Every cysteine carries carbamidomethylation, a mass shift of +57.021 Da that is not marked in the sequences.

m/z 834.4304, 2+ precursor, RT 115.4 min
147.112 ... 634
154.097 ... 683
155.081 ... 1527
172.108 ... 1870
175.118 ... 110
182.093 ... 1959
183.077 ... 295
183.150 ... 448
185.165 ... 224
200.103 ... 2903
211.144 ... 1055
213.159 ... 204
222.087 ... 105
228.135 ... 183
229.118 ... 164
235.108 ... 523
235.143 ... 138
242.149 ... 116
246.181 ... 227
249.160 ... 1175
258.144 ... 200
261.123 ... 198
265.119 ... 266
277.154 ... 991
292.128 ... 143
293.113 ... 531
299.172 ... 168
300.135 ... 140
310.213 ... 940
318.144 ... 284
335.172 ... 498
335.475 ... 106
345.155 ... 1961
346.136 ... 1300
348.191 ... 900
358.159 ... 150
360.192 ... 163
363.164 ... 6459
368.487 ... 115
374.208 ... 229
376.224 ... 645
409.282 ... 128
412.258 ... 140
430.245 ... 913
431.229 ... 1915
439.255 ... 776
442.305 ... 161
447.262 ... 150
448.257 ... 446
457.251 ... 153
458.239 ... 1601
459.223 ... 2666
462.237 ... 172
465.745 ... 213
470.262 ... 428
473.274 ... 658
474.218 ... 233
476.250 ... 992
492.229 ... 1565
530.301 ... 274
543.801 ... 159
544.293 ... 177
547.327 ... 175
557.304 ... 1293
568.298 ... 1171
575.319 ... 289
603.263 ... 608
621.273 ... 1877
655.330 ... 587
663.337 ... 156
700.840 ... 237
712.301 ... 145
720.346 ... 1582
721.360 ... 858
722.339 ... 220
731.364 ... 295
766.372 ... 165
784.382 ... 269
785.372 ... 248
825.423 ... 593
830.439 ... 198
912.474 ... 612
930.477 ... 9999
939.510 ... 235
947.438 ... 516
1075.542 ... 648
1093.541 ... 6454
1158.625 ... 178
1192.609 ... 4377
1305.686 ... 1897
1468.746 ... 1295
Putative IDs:
#1 QAYIVYPLVEESEK [99%]
Precursor mass error: +0.5 ppm | Matched intensity: 82% | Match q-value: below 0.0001 | Residues the ladder does not order: Q1-A2, P7-L8, E11-E13
Fragment matches:
y1: 147.11
y4: 492.23
y5: 621.27
y6: 720.35
y8: 930.48
y8++: 465.75
y9: 1093.54
y10: 1192.61
y12: 1468.75
b2: 200.10
b3: 363.16
b4: 476.25
b5: 575.32
y2-H2O: 258.14
y4-H2O: 474.22
y5-H2O: 603.26
y8-H2O: 912.47
b2-H2O: 182.09
b2-NH3: 183.08
b3-H2O: 345.16
b3-NH3: 346.14
b4-H2O: 458.24
b4-NH3: 459.22
b5-H2O: 557.30
b6-NH3: 721.36
b10-H2O: 1158.63
a2: 172.11
a3: 335.17
a4: 448.26
a5: 547.33
p-H2O++: 825.42
internal PL-CO: 183.15
internal IV-CO: 185.17
internal PL: 211.14
internal IV: 213.16
internal VE: 229.12
internal AY: 235.11
internal YI-CO: 249.16
internal YP: 261.12
internal YI: 277.15
internal PLV: 310.21
internal AYI: 348.19
internal VEE: 358.16
internal VYP: 360.19
internal YPL: 374.21
internal YIV: 376.22
internal PLVE: 439.26
internal AYIV: 447.26
internal IVYP: 473.27
internal PLVEE: 568.30
internal PLVEES: 655.33

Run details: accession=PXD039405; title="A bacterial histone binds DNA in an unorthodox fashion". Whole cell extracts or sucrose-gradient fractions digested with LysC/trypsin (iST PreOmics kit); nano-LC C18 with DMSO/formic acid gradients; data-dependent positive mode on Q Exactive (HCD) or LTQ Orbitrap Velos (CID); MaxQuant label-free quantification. Conditions of this sample: organism: Bdellovibrio bacteriovorus; material: cells; extract: whole cell extract; method: Q Exactive, HCD, 120 min gradient. The proteins underwent trypsin digestion. Note that fragmentation was by HCD.